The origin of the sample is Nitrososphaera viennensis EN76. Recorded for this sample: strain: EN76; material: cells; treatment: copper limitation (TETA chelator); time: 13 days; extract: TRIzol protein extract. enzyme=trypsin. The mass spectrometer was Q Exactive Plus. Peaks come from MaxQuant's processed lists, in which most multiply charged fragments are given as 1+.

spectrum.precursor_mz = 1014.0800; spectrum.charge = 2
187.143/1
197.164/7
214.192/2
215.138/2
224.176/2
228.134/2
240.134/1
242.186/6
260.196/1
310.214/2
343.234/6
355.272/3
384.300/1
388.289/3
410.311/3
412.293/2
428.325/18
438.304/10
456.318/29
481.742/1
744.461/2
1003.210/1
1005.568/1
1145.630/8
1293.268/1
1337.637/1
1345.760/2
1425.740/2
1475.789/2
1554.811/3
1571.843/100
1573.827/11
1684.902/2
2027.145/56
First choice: KLTIPETVSQWNLEKLK (99%)
Mass error: -0.4 ppm
Matched intensity: 86%
Protein match: Multifunctional fusion protein (rpoA, A0A060HJ87)
Protein positions: 402-418
Annotated peaks: 187.14 = int. LT-CO | 214.19 = a2 | 215.14 = int. LT | 224.18 = b2-H2O | 228.13 = int. NL | 242.19 = b2 | 260.20 = y2 | 343.23 = b3 | 388.29 = y3 | 428.33 = a4 | 438.30 = b4-H2O | 456.32 = b4 | 744.46 = y6 | 1005.57 = precursor-NH3++ | 1145.63 = y9 | 1554.81 = y13-NH3 | 1571.84 = y13 | 2027.15 = precursor